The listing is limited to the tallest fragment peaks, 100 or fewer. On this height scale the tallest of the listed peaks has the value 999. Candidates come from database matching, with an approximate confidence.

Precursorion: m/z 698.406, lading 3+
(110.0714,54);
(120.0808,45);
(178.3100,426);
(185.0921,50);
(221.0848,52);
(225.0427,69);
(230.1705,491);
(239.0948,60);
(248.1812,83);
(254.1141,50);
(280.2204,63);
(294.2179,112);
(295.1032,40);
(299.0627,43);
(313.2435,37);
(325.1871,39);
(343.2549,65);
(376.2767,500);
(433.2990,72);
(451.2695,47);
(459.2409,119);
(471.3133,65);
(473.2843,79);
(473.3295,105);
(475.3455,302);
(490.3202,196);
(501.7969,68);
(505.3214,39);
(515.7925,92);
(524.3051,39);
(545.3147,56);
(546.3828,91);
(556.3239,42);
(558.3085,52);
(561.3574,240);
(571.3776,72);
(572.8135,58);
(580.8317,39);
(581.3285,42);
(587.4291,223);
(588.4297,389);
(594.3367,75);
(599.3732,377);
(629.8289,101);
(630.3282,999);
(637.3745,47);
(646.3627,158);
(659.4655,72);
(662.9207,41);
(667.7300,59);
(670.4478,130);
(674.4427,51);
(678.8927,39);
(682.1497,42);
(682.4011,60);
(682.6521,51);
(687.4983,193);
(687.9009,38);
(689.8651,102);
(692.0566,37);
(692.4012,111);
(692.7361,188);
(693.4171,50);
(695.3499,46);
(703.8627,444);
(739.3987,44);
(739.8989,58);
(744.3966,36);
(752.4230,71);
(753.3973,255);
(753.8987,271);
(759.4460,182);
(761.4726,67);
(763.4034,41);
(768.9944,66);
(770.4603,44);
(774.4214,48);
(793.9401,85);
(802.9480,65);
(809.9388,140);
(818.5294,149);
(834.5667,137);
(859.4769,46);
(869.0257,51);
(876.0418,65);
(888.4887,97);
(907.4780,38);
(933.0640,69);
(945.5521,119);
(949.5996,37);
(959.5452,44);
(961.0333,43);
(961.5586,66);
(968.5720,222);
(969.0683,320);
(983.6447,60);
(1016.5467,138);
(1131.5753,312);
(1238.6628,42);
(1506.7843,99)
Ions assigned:
F immonium: 120.0808
cleaved tag: 230.1705
b1++: 294.2179
y1: 376.2767
b4++: 451.2695
y2: 475.3455
b5++: 515.7925
b6++: 572.8135
b1: 587.4291
y3: 588.4297
b7++: 630.3282
y4: 687.4983
precursor-H2O+++: 692.4012
precursor-NH3+++: 692.7361
b8-NH3++: 695.3499
b8++: 703.8627
b9-H2O++: 744.3966
b9++: 753.3973
y11++: 753.8987
b10++: 809.9388
y5: 834.5667
b11++: 859.4769
y6: 949.5996
y11: 1506.7843
Best hit: [TMT6plex]-K[TMT6plex]PGC[Carbamidomethyl]ENDFVLVK[TMT6plex] - 99%
Modified residues: a TMT 6/10/11-plex tag on the N-terminus, a TMT 6/10/11-plex tag on K1, carbamidomethylation on C4 and a TMT 6/10/11-plex tag on K12
Monoisotopic mass: 2092.1959 Da
Explained intensity: 44%
Bonds covered: 9 of 11
Measured neutral mass: 2092.196 Da
Order not fixed by the main ion series: P2-C4

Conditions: Taxon: Arabidopsis thaliana. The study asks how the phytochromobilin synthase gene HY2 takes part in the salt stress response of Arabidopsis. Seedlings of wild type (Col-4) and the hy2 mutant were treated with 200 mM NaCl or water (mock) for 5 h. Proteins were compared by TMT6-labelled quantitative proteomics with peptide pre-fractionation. The sample: strain: Col-4; material: seedlings; genotype: wild type; medium: half-strength Murashige and Skoog, 1% sucrose, agar; fraction: 5. Peptides were generated by digestion with trypsin. Peptides were fragmented with HCD and the spectra were recorded on Orbitrap Fusion Lumos.